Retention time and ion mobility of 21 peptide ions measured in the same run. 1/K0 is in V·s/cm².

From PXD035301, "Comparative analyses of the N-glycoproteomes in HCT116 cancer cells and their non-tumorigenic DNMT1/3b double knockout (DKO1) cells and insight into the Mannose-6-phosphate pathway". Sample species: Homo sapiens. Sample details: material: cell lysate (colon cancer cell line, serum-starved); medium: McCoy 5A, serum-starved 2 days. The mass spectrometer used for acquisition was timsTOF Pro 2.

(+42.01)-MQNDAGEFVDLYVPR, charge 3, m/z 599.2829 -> 1/K0 0.881, RT 48.8 min
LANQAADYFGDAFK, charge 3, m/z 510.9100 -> 1/K0 0.797, RT 34.8 min
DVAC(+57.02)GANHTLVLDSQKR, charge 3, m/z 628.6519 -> 1/K0 0.928, RT 16.1 min
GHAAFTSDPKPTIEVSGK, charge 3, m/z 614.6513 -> 1/K0 0.915, RT 17.3 min
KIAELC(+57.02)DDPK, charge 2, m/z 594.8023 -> 1/K0 0.932, RT 11.6 min
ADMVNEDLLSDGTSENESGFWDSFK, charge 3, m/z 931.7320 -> 1/K0 1.012, RT 48.2 min
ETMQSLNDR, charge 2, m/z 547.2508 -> 1/K0 0.880, RT 10.9 min
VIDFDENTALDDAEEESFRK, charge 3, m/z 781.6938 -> 1/K0 0.972, RT 35.1 min
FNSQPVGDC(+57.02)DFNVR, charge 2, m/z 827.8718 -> 1/K0 1.049, RT 25.5 min
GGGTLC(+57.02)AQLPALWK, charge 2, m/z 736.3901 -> 1/K0 1.017, RT 39.5 min
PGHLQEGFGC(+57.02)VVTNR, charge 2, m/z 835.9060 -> 1/K0 1.068, RT 20.8 min
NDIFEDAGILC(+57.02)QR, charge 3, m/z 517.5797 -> 1/K0 0.802, RT 38.1 min
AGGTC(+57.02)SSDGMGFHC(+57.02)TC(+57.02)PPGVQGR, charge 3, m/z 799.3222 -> 1/K0 0.931, RT 19.7 min
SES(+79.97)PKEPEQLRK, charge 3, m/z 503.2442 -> 1/K0 0.794, RT 9.0 min
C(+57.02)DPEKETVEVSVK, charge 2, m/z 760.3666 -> 1/K0 1.067, RT 16.0 min
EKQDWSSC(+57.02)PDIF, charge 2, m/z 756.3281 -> 1/K0 1.008, RT 33.6 min
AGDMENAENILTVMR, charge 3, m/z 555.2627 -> 1/K0 0.827, RT 38.7 min
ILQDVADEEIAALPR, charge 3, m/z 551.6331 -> 1/K0 0.844, RT 38.6 min
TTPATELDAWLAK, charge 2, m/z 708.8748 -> 1/K0 0.993, RT 39.4 min
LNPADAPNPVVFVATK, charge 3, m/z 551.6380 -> 1/K0 0.768, RT 37.0 min
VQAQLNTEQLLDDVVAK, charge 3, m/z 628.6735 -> 1/K0 0.891, RT 41.8 min